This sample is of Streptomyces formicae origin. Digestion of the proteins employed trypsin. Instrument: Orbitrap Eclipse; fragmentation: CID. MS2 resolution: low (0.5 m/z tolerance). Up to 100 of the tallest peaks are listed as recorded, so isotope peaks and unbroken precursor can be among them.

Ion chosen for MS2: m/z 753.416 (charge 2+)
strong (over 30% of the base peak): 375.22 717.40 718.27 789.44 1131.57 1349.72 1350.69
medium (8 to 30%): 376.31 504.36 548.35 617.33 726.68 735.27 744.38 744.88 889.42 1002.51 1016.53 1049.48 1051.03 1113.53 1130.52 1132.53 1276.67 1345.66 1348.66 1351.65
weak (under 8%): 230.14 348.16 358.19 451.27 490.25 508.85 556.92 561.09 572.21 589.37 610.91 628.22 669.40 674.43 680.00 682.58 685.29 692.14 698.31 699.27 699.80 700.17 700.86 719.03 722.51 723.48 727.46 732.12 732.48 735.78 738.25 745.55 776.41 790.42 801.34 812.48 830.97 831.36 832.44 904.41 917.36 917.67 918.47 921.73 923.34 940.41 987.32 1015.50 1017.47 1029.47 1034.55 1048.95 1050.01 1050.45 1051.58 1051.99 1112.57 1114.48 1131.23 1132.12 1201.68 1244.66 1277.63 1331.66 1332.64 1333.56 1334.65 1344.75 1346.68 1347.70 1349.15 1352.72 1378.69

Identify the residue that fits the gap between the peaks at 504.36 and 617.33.
The residue mass of leucine or isoleucine (L/I) is 113.08, which matches the gap of 112.97.

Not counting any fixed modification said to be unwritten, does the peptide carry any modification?
Yes, the peptide has a TMTpro tag on the N-terminus.

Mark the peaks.
375.22 [y3], 490.25 [y4], 717.40 [y6], 832.44 [y7], 889.42 [y8], 1002.51 [y9], 1130.52 [y10], 504.36 [b2], 617.33 [b3], 674.43 [b4], 789.44 [b5], 1016.53 [b7], 1131.57 [b8], 1244.66 [b9], 1331.66 [b10], 358.19 [y3-NH3], 699.27 [y6-H2O], 1112.57 [y10-H2O], 348.16 [a1], 1113.53 [b8-H2O or y10-NH3], 744.38 [precursor-H2O²⁺], 718.27 [y6 13C], 790.42 [b5 13C], 1017.47 [b7 13C], 1332.64 [b10 13C]

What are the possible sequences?
(+304.21)-AQLGDQVDLSR (0.99)